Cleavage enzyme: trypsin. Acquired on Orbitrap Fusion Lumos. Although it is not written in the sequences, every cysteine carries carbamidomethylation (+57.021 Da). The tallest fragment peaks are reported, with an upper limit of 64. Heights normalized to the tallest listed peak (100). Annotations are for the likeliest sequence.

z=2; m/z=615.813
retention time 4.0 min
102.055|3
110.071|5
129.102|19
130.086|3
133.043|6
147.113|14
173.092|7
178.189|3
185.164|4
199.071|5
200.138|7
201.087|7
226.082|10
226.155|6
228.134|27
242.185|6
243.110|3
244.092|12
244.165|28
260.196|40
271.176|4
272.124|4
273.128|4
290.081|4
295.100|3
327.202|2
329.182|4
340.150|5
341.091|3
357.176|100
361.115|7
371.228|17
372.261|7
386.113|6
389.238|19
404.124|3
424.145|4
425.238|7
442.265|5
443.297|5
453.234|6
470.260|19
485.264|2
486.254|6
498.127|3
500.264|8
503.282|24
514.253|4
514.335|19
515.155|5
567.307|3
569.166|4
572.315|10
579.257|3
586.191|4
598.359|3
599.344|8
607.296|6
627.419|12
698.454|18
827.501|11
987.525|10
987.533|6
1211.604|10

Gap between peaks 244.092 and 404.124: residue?
For a gap of 160.032, the match is cysteine (C) with carbamidomethylation, with residue mass 160.031.

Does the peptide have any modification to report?
No reportable modification.

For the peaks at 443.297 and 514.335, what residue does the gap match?
Gap 71.038: alanine (A), residue mass 71.037.

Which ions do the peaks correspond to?
- 244.165: y2
- 514.335: y5
- 129.102: y1-H2O
- 698.454: y7
- 147.113: y1
- 244.092: b2
- 627.419: y6
- 827.501: y8
- 226.082: b2-H2O
- 372.261: y3
- 361.115: int. CEA
- 607.296: parent-NH3^2
- 386.113: b3-H2O
- 133.043: immonium C(cam)
- 226.155: y2-H2O
- 987.533: y9
- 443.297: y4
- 515.155: b4-H2O
- 586.191: b5-H2O
- 271.176: int. AAK
- 102.055: a1
- 130.086: y1-NH3
- 404.124: b3
- 327.202: int. ALAA
- 485.264: y9-H2O^2

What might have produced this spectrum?
ENCEALAAKPK
Est. probability: 99%

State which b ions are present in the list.
b2 and b3.

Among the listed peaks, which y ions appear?
y1, y2, y3, y4, y5, y6, y7, y8 and y9.

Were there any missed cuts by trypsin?
None.